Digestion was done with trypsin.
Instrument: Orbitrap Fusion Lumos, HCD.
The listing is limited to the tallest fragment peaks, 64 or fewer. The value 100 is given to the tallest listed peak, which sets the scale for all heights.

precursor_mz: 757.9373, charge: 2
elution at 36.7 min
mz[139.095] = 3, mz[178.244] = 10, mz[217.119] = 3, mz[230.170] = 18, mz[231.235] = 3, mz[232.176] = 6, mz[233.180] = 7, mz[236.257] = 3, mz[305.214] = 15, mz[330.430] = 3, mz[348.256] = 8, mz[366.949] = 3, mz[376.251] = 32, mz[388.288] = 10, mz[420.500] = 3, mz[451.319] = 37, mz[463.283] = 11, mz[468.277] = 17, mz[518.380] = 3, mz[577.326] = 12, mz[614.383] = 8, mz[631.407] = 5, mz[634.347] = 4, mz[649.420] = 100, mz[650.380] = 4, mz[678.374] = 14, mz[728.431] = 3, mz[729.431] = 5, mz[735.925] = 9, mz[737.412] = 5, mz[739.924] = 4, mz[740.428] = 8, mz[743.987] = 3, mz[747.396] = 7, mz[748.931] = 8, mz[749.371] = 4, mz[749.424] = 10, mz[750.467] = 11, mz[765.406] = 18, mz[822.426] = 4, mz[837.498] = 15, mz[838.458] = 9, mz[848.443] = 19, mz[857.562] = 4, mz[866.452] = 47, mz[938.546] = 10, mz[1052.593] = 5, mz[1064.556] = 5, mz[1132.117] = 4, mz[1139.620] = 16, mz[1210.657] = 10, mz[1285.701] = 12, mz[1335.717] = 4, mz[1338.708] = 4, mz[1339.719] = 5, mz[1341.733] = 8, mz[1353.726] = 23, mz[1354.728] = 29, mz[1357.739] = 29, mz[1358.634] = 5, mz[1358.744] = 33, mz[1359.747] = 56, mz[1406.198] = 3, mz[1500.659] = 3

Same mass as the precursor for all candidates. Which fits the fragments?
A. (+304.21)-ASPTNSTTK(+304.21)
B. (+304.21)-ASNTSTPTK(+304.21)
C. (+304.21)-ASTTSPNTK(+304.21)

(B)

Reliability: 0.99
Assignments:
* 305.21 = tag ion
* 348.26 = a1+
* 376.25 = b1+
* 451.32 = y1+
* 463.28 = b2+
* 577.33 = b3+
* 631.41 = y3-H2O+
* 649.42 = y3+
* 650.38 = a4+
* 678.37 = b4+
* 737.41 = a5+
* 747.40 = b5-H2O+
* 748.93 = prec-H2O++
* 749.42 = prec-NH3++
* 750.47 = y4+
* 765.41 = b5+
* 837.50 = y5+
* 838.46 = a6+
* 848.44 = b6-H2O+
* 866.45 = b6+
* 938.55 = y6+
* 1052.59 = y7+
* 1064.56 = b8+
* 1139.62 = y8+